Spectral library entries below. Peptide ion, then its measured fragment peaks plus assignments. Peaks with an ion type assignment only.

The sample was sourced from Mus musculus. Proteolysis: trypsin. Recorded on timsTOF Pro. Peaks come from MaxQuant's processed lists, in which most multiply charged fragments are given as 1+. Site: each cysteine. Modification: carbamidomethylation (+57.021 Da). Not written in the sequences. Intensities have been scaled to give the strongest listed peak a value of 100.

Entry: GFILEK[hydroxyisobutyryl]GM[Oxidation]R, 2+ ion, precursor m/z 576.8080
318.179 12 b(3)+
379.173 18 y(3)+
403.267 2 a(4)+
418.221 7 y(6)++
431.267 11 b(4)+
560.308 16 b(5)+
593.307 32 y(4)+
658.355 14 y(5)-CH4SO+
704.346 2 y(5)-H2O+
722.348 73 y(5)+
771.436 8 y(6)-CH4SO+
774.437 8 b(6)+
817.418 5 y(6)-H2O+
835.434 100 y(6)+
948.520 49 y(7)+
1152.608 100 p+
Certainty: probable

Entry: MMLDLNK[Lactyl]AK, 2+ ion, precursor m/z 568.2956
263.089 3 b(2)+
360.159 4 MLD internal
376.174 3 b(3)+
418.261 1 y(3)+
437.259 6 y(7)++
502.780 4 y(8)++
532.314 10 y(4)+
559.787 9 p-NH3++
645.390 15 y(5)+
718.315 2 b(6)+
760.420 58 y(6)+
856.488 2 y(7)-NH3+
873.506 100 y(7)+
918.443 2 b(7)+
1004.546 36 y(8)+
Certainty: probable
Runners-up: MMLDLNKAK[Lactyl]: unlikely